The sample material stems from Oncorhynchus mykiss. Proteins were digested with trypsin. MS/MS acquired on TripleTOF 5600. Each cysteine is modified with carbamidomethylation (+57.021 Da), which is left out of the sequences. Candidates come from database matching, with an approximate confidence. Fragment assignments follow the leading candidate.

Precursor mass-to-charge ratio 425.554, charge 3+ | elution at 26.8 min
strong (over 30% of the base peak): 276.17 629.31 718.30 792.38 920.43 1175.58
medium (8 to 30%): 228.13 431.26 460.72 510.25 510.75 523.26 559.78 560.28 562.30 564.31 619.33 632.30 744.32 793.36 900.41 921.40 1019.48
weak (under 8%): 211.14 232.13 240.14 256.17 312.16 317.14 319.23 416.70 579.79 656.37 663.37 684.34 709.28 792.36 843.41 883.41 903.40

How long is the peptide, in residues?
11 residues long.

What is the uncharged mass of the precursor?
First m/z − 1.00728, then × 3: 1273.640 Da.

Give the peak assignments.
276.17 y2 +TR | 629.31 y5 +HTD | 792.36 y6 +Y | 920.43 y7 +Q | 460.72 y7^2 | 1019.48 y8 +V | 510.25 y8^2 | 559.78 y9^2 +V | 1175.58 y10 +G | 903.40 y7-17 | 579.79 y10-17^2 | 228.13 int. VQ

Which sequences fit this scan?
  VGVVQYHTDTR (99%)

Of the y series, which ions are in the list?
y2, y5, y6, y7, y8, y9 and y10.